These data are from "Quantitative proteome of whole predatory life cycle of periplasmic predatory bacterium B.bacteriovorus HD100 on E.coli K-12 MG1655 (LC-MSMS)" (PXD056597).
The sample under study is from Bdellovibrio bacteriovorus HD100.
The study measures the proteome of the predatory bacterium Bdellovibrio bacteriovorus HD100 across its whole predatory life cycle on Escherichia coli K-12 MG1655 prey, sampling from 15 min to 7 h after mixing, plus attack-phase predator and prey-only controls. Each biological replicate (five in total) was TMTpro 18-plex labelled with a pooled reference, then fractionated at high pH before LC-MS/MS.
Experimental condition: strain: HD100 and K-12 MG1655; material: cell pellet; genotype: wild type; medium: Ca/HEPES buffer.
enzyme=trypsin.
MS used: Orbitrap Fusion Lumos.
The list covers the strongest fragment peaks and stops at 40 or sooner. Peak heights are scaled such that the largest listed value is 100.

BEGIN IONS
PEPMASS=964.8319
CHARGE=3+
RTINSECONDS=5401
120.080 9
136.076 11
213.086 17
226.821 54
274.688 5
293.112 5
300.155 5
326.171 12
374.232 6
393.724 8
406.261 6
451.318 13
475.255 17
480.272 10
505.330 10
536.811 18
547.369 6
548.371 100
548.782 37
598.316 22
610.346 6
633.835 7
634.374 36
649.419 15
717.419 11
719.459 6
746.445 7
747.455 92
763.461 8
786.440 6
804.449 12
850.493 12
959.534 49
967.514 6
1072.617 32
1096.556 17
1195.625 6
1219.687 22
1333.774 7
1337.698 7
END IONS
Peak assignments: 120.080: immonium F, 136.076: immonium Y, 213.086: int. PD, 274.688: y2²⁺, 300.155: int. IGE, 326.171: int. LPD, 406.261: b1, 451.318: y1, 505.330: b2, 548.371: y2, 634.374: b3, 649.419: y3, 719.459: a4, 747.455: b4, 763.461: y4, 850.493: y5, 959.534: b6, 1072.617: b7, 1219.687: b8
First choice: [+304.2071]-TVELPDLFIGEMDYDSNTPK[+304.2071]
Probability correct: 0.99
Close rivals: none close
Modified residues: a TMTpro tag on the N-terminus and a TMTpro tag on K20; Chemical formula: C117[13C]14H204N24[15N]4O42S; Calculated monoisotopic mass: 2891.4760 Da; Error: -0.7 ppm; Cleavages seen: 12 of 19; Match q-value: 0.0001; Protein's organism: Bdellovibrio bacteriovorus; Observed mass: 2891.474 Da